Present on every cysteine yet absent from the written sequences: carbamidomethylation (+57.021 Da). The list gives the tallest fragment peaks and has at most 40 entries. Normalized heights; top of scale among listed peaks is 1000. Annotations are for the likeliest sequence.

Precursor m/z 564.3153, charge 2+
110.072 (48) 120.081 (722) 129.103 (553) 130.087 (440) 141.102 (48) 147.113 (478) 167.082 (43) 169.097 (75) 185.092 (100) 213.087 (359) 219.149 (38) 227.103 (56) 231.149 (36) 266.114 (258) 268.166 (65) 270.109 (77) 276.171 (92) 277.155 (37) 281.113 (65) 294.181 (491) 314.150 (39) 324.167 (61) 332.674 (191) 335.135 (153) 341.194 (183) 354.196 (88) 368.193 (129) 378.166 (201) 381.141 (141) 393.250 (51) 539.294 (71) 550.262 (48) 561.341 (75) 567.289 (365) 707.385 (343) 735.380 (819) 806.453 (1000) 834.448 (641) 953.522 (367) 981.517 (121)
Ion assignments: [(120.081, "Imm-F"), (129.103, "y1-H2O+"), (130.087, "y1-NH3+"), (141.102, "internal-PA-CO"), (147.113, "y1+"), (167.082, "b2-H2O+"), (169.097, "internal-PA"), (185.092, "b2+"), (227.103, "internal-PE"), (268.166, "internal-PAV"), (276.171, "y2-H2O+"), (277.155, "y2-NH3+"), (294.181, "y2+"), (324.167, "b3-NH3+"), (332.674, "b6++"), (341.194, "b3+"), (368.193, "b7++"), (393.250, "y3+"), (539.294, "a5+"), (550.262, "b5-NH3+"), (561.341, "y5+"), (567.289, "b5+"), (707.385, "a7+"), (735.380, "b7+"), (806.453, "a8+"), (834.448, "b8+"), (953.522, "a9+"), (981.517, "b9+")]
Top hit: PSRPEPAVFK
Assignment confidence: confident
Calculated mass: 1126.6135 Da
Matched intensity: 84%
Cleavages seen: 7 of 9
Protein match: Thiosulfate sulfurtransferase (Tst, P52196)
Location: 145-154
Measured neutral mass: 1126.616 Da
Stretches of unproven order: P1-S2, P4-E5

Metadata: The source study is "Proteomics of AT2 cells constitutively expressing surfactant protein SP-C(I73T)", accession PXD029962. organism=Mus musculus. Conditions of this sample: strain: C57BL/6J; material: isolated lung alveolar type 2 cells; genotype: Sftpc I73T knock-in with Emc3 deletion in AT2 cells (I73T/CreERT;Emc3 flox/flox). enzyme=trypsin. Acquisition details: instrument Q Exactive HF, fragmentation HCD.